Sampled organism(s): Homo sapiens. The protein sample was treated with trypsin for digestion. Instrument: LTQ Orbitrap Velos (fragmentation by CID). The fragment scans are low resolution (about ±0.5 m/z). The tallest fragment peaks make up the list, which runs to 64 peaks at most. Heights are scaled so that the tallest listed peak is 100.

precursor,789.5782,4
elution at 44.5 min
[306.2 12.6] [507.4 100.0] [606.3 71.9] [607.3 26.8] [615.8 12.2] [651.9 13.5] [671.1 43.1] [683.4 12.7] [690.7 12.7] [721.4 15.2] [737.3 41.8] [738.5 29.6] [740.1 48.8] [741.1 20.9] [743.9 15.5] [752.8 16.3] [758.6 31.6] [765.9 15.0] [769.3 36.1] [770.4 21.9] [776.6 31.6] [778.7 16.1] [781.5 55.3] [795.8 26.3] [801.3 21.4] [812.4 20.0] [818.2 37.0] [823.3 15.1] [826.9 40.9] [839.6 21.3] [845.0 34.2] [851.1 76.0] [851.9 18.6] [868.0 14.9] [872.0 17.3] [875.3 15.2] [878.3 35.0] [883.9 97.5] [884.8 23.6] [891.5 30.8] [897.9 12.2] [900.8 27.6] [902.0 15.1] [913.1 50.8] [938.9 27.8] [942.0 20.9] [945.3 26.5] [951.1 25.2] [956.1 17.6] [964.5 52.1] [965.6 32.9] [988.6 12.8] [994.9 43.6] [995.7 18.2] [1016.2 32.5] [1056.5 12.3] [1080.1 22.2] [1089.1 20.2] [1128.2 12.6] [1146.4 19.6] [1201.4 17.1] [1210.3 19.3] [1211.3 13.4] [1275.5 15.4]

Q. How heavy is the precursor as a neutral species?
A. 3154.284 Da, calculated as (m/z − 1.00728) × 4.

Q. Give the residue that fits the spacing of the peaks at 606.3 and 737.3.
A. Here the gap is 131.0, a match for methionine (M) with its residue mass of 131.0.

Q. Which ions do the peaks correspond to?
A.
306.2,y_2
507.4,y_4
606.3,y_5
737.3,y_6
795.8,y_13 2+
839.6,y_14 2+
812.4,b_8
740.1,b_14 2+
826.9,b_16 2+
900.8,b_17 2+
964.5,b_18 2+
1210.3,b_22 2+
1275.5,b_23 2+
851.1,b_23 3+
883.9,b_24 3+
913.1,b_25 3+
994.9,b_27 3+
891.5,b_17-H2O 2+
1146.4,b_11-NH3 or b_21 2+
607.3,y_5 isotope

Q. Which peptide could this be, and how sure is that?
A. GHNDGEDSLTHTDVSSFQTM(ox)DQMVSNMR
Confidence: 0.90
Other possibilities: GHNDGEDSLTHTDVSSFQTMDQM(ox)VSNMR (0.05)

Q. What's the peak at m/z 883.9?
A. m/z 883.9: b_24 3+, the first 24 residues (GHNDGEDSLTHTDVSSFQTMDQMV), charge 3+.

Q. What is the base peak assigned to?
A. m/z 507.4 = y_4; the last 4 residues (SNMR), charge 1+.